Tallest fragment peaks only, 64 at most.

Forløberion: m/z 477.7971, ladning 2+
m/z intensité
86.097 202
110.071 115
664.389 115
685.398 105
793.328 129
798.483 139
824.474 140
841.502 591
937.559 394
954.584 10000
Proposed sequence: none found
Measured neutral mass: 953.580 Da

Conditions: Material from Homo sapiens was analysed. Recorded for this sample: run type: fraction series; strain: SK-N-MC expressing HLA-A*02:01; material: cells; health: Ewing sarcoma; treatment: untreated; extract: HLA class I peptides (bb7.2 immunoprecipitation); fraction: 5. The workflow contained no protease digestion step. Which instrument? Orbitrap Fusion.